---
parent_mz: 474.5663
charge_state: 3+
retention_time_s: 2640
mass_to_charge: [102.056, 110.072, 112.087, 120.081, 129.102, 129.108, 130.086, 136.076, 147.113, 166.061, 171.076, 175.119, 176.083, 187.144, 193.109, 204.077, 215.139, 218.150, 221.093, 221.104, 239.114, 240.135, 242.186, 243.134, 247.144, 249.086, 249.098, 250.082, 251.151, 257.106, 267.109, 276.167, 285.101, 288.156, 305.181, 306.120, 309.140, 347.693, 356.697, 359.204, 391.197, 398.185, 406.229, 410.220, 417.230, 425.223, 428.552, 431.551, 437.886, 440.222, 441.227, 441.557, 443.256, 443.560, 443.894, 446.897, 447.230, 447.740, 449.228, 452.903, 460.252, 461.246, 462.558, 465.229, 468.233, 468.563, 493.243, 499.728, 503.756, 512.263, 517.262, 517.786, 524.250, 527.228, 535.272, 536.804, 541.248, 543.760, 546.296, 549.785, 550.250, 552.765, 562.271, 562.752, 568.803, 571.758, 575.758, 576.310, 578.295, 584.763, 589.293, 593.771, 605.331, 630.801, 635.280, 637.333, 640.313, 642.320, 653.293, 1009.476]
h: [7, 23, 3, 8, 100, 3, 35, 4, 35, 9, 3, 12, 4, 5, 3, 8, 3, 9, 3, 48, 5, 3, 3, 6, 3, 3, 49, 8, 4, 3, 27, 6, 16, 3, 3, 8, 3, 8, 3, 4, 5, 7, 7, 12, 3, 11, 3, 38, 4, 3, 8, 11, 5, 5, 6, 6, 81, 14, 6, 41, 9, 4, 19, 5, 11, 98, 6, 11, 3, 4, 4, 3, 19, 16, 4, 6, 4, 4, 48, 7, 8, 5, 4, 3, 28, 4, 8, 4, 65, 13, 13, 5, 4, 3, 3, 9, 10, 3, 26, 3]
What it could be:
1. EHGIRFM(+15.99)ETSAK [0.99]
Modifications: oxidation on M7 | Formula: C60H96N18O20S | Monoisotopic mass: 1420.6769 Da | Mass error: +0.1 ppm | Cleavages seen: 9 of 11 | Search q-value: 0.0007
Fragment annotation:
m/z 102.056: a1
m/z 110.072: Imm-H
m/z 112.087: Imm-R-17
m/z 120.081: Imm-F
m/z 129.102: y1-18
m/z 130.086: y1-17
m/z 147.113: y1
m/z 218.150: y2
m/z 239.114: a2
m/z 249.098: b2-18
m/z 267.109: b2
m/z 288.156: y3-17
m/z 305.181: y3
m/z 306.120: b3-18
m/z 406.229: y4
m/z 431.551: y11(3+)
m/z 461.246: y8-64(2+)
m/z 468.563: p-18(3+)
m/z 493.243: y8(2+)
m/z 499.728: b8-18(2+)
m/z 517.262: y5-18
m/z 517.786: y9-64(2+)
m/z 535.272: y5
m/z 546.296: y10-64(2+)
m/z 549.785: y9(2+)
m/z 550.250: b9-18(2+)
m/z 578.295: y10(2+)
m/z 593.771: b10-18(2+)
Likely also present: M(+15.99)HLELKETM(+15.99)TR, 3+, precursor 474.24. Ions: y1 175.119, y2 276.167, b2 285.101, b3 398.185, y4 524.250, b4 527.228, b5 640.313, y5 653.293

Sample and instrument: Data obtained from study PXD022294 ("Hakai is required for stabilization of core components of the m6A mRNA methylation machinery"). The sample under study is from Drosophila melanogaster. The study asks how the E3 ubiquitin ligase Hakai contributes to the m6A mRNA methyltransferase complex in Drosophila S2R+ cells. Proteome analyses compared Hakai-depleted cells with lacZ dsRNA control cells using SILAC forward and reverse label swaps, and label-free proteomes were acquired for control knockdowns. The sample: strain: S2R+; material: cells; genotype: control knockdown (lacZ dsRNA). Digested with trypsin. Fragmentation by HCD; spectra measured on Q Exactive Plus.